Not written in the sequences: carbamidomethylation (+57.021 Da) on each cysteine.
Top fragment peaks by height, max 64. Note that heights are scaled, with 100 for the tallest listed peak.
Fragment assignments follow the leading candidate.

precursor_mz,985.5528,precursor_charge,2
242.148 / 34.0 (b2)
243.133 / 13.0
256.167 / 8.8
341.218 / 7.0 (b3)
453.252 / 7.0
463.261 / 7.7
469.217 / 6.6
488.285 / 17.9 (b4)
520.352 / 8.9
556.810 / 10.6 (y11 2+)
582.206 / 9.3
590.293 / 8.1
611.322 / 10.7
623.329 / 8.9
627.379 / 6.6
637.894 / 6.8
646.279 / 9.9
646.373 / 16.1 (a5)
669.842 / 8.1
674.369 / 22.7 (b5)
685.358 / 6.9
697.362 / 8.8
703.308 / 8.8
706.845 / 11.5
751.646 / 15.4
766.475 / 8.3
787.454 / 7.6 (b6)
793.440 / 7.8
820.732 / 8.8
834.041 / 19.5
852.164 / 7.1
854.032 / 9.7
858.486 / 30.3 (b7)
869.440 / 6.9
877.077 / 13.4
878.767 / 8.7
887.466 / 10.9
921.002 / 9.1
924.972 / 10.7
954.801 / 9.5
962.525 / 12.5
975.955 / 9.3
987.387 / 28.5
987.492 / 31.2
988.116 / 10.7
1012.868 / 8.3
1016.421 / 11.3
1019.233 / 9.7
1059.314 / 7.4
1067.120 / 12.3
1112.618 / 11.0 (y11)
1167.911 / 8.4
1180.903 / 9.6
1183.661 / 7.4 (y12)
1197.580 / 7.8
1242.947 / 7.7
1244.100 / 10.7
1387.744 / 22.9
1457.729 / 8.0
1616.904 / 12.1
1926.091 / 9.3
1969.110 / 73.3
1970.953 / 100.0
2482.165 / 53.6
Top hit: IQVFWIAPPAGTGCVILK
Match confidence: high, 90%
Next best: none found
Precursor error: +2.6 ppm
Explained intensity: 18%
Source protein: Spondin-1 (SPON1, Q9HCB6)
Protein's organism: Homo sapiens
Observed mass: 1969.091 Da
Order taken from the database: I1-Q2, P8-K18

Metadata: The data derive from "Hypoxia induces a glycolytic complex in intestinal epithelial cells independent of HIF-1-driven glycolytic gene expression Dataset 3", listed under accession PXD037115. Sample from Homo sapiens. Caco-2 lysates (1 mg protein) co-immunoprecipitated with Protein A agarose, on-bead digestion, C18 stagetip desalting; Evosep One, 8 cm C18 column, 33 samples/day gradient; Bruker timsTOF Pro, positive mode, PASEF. Conditions of this sample: strain: Caco-2; material: cells. The digest was prepared with trypsin. Multiply charged fragments may be listed at their singly charged m/z, since the data were charge-deconvoluted.